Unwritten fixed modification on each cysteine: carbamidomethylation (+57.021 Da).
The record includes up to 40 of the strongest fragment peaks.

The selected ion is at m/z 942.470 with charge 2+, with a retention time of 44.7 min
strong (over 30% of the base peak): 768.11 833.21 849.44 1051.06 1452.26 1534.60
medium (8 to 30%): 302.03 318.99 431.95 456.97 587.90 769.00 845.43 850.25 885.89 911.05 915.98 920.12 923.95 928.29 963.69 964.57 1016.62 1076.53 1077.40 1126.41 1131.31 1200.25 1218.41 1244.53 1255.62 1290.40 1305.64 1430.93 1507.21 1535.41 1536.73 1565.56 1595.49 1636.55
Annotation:
833.21  y7
1051.06  b10
1452.26  y13
1218.41  y11
1305.64  y12
318.99  b3
1131.31  y10
1565.56  y14
431.95  b4
920.12  b9-H2O
1244.53  b12-NH3
1636.55  b15
302.03  b3-NH3
928.29  y8-H2O
Top candidate: NGFIFSSGQLPIDMETK
How sure: 0.99
Modifications: none | Formula: C84H130N20O27S | Calculated monoisotopic mass: 1882.9135 Da | Cleavages seen: 7 of 16 | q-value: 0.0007 | Organism: Trichococcus patagoniensis | Observed mass: 1882.925 Da

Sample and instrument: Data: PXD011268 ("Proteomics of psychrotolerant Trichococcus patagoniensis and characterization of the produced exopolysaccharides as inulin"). The sample material stems from Trichococcus patagoniensis. Recorded for this sample: strain: DSM 18806T; material: cells; treatment: growth at 0 °C; extract: French press lysate, in-gel tryptic digest; fraction: gel slice d. Digested with trypsin. Tandem mass spectra were obtained on LTQ Orbitrap by means of CID fragmentation. MS2 resolution: low (0.5 m/z tolerance).